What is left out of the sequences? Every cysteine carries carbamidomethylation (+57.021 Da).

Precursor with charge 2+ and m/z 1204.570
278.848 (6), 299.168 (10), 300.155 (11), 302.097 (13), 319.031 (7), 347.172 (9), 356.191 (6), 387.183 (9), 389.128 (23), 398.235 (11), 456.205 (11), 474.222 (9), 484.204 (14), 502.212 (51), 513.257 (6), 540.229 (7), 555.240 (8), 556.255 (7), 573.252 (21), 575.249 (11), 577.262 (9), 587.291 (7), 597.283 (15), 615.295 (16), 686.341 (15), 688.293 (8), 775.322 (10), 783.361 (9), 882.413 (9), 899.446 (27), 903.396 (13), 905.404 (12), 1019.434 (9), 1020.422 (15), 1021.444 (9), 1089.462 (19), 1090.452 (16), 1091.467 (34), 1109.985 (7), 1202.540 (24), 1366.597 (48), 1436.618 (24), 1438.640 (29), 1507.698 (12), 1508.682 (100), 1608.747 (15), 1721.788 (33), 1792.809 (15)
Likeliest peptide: LSDADIANVAAYIADQAENNKW[+15.9949]
Probability: 70%
Competing matches: none
Annotation:
299.168 int IAN
300.155 int ADI
302.097 int DAD
356.191 int ANVA
387.183 b4
389.128 int SDAD
398.235 int IANV
484.204 b5-H2O
502.212 b5
577.262 y4
597.283 b6-H2O
615.295 b6
686.341 b7
688.293 y5-H2O
783.361 b8-NH3
882.413 b9-NH3
899.446 b9
905.404 y7
1020.422 y8
1091.467 y9
1438.640 y12
1608.747 y14

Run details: Species listed for the study: Synechococcus sp. and Picosynechococcus sp. PCC 7002. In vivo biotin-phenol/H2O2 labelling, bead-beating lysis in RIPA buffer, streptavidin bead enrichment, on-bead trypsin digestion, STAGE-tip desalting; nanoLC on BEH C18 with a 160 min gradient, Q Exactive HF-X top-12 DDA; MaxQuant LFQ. Recorded for this sample: strain: PCC 7002; material: cells; medium: A+ medium, 37 °C, continuous light; treatment: biotin-phenol 2.5 mM 30 min then H2O2 10 mM 1 min (APEX2 labelling); extract: streptavidin enrichment of biotinylated proteins, on-bead trypsin digest. Digestion was done with trypsin. The experiment used Q Exactive HF-X as its mass spectrometer. These are deconvoluted peaks, so an ion of higher charge, the precursor included, can appear at its 1+ m/z.